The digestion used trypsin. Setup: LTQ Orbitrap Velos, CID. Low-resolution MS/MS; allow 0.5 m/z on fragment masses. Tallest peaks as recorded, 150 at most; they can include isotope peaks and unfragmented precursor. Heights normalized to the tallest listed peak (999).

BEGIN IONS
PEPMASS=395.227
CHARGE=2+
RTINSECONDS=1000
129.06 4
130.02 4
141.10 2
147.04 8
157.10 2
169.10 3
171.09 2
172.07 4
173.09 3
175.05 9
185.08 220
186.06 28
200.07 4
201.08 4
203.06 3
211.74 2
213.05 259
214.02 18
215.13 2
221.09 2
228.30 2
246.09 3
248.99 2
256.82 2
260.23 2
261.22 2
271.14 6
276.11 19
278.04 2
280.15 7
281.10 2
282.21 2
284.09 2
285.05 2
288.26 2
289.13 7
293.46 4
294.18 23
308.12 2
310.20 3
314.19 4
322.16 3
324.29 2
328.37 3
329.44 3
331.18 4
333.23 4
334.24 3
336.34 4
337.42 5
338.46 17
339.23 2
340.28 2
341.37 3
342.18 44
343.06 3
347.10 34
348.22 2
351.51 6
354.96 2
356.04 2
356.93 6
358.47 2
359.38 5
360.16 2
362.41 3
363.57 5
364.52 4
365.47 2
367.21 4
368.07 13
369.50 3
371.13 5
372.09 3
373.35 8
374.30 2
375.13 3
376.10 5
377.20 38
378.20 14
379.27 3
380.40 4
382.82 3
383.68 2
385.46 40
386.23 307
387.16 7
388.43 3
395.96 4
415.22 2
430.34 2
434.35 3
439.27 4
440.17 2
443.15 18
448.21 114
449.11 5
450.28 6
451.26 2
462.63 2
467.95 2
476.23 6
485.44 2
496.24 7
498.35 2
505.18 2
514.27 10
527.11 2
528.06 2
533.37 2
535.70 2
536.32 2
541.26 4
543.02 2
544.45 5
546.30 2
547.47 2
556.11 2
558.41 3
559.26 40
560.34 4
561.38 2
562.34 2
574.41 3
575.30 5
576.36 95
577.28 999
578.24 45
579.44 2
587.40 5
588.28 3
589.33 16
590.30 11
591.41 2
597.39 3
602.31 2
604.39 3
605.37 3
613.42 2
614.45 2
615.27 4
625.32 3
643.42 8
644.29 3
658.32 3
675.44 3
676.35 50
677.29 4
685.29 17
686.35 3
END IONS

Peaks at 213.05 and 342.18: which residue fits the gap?
The gap equals 129.13 and corresponds to glutamate (E), which has a residue mass of 129.04.

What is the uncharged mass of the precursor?
The calculation (m/z − 1.00728) × 2 returns 788.439 Da.

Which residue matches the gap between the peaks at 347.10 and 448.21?
With a residue mass of 101.05, threonine (T) matches the gap of 101.11.

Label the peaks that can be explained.
347.10,y3 +ATR
448.21,y4 +T
577.28,y5 +E
676.35,y6 +V
213.05,b2 +IV
342.18,b3 +E
559.26,y5-H2O
185.08,a2
386.23,precursor-H2O++
449.11,y4 iso1
560.34,y5-H2O iso1
578.24,y5 iso1
677.29,y6 iso1

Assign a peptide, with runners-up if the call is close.
IVETATR
Match confidence: near certain, 99%